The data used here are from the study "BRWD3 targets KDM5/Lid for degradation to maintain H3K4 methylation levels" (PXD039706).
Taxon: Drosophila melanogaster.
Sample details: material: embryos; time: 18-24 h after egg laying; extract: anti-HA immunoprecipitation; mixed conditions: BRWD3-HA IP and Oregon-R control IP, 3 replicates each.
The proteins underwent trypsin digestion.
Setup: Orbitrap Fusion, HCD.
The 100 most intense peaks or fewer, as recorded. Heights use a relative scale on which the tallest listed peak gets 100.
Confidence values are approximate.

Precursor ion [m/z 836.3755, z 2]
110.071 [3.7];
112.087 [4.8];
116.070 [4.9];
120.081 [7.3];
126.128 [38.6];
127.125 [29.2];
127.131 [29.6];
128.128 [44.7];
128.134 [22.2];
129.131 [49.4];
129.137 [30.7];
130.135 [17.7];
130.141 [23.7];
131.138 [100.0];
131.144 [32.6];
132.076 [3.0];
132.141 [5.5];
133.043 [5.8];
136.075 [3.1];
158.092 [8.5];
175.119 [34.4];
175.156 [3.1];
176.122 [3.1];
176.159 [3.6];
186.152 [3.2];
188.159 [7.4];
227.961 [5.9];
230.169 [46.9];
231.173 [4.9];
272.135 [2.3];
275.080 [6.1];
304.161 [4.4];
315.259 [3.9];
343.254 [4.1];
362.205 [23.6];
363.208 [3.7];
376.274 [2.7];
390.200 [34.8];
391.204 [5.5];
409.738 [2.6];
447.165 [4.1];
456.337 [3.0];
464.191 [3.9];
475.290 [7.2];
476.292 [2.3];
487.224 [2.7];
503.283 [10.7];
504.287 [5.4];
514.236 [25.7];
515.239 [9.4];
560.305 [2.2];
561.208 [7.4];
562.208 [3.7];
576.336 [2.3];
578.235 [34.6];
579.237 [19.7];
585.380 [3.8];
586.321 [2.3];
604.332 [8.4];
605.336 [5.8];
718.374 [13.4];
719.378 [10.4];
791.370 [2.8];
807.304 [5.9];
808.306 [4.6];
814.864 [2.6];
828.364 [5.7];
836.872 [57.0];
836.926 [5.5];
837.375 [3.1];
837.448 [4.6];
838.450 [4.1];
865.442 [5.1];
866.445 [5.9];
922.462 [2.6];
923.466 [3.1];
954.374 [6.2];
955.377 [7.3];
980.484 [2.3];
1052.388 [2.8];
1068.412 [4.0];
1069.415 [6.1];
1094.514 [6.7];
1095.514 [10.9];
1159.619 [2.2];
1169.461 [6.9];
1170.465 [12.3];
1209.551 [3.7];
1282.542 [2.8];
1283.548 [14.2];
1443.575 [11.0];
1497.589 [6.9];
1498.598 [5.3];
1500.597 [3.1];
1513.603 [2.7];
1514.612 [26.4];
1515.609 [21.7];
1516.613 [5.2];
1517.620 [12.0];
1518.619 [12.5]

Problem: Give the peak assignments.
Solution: immonium R-NH3 at 112.087, immonium F at 120.081, reporter at 126.128, reporter at 127.125, reporter at 127.131, reporter at 128.128, reporter at 128.134, reporter at 129.131, reporter at 129.137, reporter at 130.135, reporter at 130.141, reporter at 131.138, reporter at 131.144, reporter M+1 at 132.141, immonium C(cam) at 133.043, y1-NH3 at 158.092, y1 at 175.119, y1 M+1 at 176.122, cleaved tag at 230.169, cleaved tag M+1 at 231.173, internal NC(cam) at 275.080, y2 at 304.161, a1 at 362.205, a1 M+1 at 363.208, b1 at 390.200, b1 M+1 at 391.204, y3-NH3 at 447.165, y3 at 464.191, a2 at 475.290, a2 M+1 at 476.292, b2 at 503.283, b2 M+1 at 504.287, y4-NH3 at 561.208, y4-NH3 M+1 at 562.208, a3 at 576.336, y4 at 578.235, y4 M+1 at 579.237, b3-H2O at 586.321, b3 at 604.332, b3 M+1 at 605.336, b4 at 718.374, b4 M+1 at 719.378, y7 at 807.304, y7 M+1 at 808.306, a5 at 837.448, a5 M+1 at 838.450, b5 at 865.442, b6 at 922.462, y8 at 954.374, y8 M+1 at 955.377, y9 at 1068.412, b8 at 1094.514, y10 at 1169.461, y11 at 1282.542

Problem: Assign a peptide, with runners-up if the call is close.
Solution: (tmt)-C(cam)LTNFGGDNC(cam)ER
Confidence: near certain
Alternatives: none found

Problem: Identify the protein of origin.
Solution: Laminin subunit alpha (LanA, Q00174), residues 516 to 527 (shared; other genes: 1).